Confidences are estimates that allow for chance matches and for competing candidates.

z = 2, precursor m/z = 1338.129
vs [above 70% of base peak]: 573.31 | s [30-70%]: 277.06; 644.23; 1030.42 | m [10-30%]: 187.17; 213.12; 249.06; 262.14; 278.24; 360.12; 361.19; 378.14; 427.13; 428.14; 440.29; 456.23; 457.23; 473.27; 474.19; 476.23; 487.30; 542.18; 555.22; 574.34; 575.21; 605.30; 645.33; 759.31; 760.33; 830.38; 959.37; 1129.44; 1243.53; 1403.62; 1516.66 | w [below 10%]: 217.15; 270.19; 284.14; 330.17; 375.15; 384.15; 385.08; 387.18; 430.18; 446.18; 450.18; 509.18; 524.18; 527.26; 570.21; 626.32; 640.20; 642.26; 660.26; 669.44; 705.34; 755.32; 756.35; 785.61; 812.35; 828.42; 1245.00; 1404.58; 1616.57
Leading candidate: FETINPATGEVIC(cam)NVAEADAPDVDK (confidence 99%)
Elemental formula: C114H179N29O43S | Theoretical neutral mass: 2674.2432 Da | Bonds covered: 16 of 24 | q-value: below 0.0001 | From protein: Aldehyde dehydrogenase (Acceptor) (Tery_2599, Q111M9) | Position in protein: 33-57 | Species: Trichodesmium erythraeum | Measured neutral mass: 2674.243 Da | Residues whose order the peaks leave open: F1-E2, I4-N5, P6-V11, D24-K25
Interpreted peaks: y5+ = 573.31, y6+ = 644.23, y10+ = 1030.42, b2+ = 277.06, y13+ = 1403.62, b3-H2O+ = 360.12, b3+ = 378.14, y5-H2O+ = 555.22, y7+ = 759.31, y5+ M+1 = 574.34, y9+ = 959.37, a2+ = 249.06, y12+ = 1243.53, y8+ = 830.38, y6+ M+1 = 645.33, b5+ = 605.30, b4-NH3+ = 474.19, b4-H2O+ = 473.27, y2+ = 262.14, y4+ = 476.23, y7+ M+1 = 760.33, y3+ = 361.19, y11+ = 1129.44, y14+ = 1516.66, y13+ M+1 = 1404.58, y8-H2O+ = 812.35, b7-NH3+ = 756.35, y6-H2O+ = 626.32, b7-H2O+ = 755.32

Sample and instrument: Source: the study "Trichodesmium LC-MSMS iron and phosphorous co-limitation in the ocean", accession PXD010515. Sample species: Trichodesmium erythraeum IMS101. Conditions of this sample: strain: IMS101. Proteins were proteolysed with trypsin. Instrument: Orbitrap Fusion. Fragment masses are of low resolution, good to about 0.5 m/z.